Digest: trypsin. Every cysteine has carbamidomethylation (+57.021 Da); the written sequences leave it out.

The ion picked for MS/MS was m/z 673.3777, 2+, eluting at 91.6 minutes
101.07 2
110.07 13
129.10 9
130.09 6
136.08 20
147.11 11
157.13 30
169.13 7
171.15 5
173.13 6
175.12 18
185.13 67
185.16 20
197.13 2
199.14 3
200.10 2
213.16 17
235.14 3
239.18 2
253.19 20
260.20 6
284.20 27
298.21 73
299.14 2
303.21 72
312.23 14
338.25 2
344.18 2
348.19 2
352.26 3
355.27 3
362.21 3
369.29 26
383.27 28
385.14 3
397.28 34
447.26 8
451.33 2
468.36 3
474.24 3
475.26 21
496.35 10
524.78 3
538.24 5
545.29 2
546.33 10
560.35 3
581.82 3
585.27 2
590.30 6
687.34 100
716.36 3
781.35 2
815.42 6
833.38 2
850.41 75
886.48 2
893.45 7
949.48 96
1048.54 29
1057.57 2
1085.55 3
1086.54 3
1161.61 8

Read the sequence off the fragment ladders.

The precursor sits at m/z 673.3777 with charge 2+, so the neutral mass is 1344.741 Da.

y series (read from the C-terminus; start 19.018, water plus a proton):
y1 175.12: +156.10 = R
y2 303.21: +128.09 = K
y4 475.26: +172.05 = a mass that would fit D + G
y5 590.30: +115.04 = D
y6 687.34: +97.04 = P
y7 850.41: +163.07 = Y
y8 949.48: +99.07 = V
y9 1048.54: +99.06 = V
What is left from the last y ion to MH+: 297.21 = an unassigned stretch

Reading from the N-terminal end, the b series starts at a proton (1.007):
b2 185.13: +184.12 = a mass that would fit A + L/I
b3 298.21: +113.08 = L/I
b4 397.28: +99.07 = V
b5 496.35: +99.07 = V

Sequence with mass gaps: [184.12]LVVYPD[172.05]KR. L = Leu or Ile.

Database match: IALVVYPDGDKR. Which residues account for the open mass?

IA weighs 184.121, for the gap of 184.12.
GD weighs 172.048, for the gap of 172.05.
The whole peptide comes to 1344.740 Da, against 1344.741 measured.

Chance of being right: 0.99
Identified fragments: y6 (687.34), y8 (949.48), y7 (850.41), b3 (298.21), y2 (303.21), b2 (185.13), b4 (397.28), a2 (157.13), y9 (1048.54), internal ALVV (383.27), internal ALV (284.20), a4 (369.29), y4 (475.26), imm. Y (136.08), internal LV-CO (185.16), y1 (175.12), internal LV (213.16), internal LVV (312.23), b5 (496.35), y5 (590.30), internal VV-CO (171.15), internal PDGD (385.14), internal VVY (362.21), a5 (468.36), y9++ (524.78), internal VV (199.14), y6++ (344.18), y7-NH3 (833.38)